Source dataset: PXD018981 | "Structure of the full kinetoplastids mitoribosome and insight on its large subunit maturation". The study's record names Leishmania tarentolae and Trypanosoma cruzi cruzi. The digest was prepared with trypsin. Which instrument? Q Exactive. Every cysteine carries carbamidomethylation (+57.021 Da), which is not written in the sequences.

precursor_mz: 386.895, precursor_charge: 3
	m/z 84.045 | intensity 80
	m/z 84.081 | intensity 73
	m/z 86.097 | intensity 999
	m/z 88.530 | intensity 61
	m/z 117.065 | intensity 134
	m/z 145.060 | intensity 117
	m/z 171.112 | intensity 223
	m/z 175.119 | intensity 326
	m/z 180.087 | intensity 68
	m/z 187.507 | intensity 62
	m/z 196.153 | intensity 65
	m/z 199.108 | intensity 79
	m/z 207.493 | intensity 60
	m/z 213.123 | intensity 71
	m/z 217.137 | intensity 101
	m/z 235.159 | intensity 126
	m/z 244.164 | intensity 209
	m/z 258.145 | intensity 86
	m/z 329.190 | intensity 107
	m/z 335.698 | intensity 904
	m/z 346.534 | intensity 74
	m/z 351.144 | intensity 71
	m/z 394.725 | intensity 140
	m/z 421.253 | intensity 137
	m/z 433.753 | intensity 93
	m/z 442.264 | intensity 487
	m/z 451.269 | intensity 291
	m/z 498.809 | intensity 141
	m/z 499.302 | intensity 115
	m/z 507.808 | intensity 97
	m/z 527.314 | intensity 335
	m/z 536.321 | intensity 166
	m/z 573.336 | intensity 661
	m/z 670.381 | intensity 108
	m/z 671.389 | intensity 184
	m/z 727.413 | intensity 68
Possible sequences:
1) SGLLSVDRRR	firm, 99%
Explained intensity: 54%
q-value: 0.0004
Neutral mass: 1157.663 Da
Identified fragments: 175.119 y1 +R | 244.164 y3++ +RR | 394.725 y6++ +SVD | 451.269 y7++ +L | 507.808 y8++ +L | 536.321 y9++ +G | 145.060 b2 +SG | 258.145 b3 +L | 442.264 y7-H2O++ | 498.809 y8-H2O++ | 499.302 y8-NH3++ | 527.314 y9-H2O++ | 117.065 a2 | 171.112 GL internal | 86.097 Imm-L/I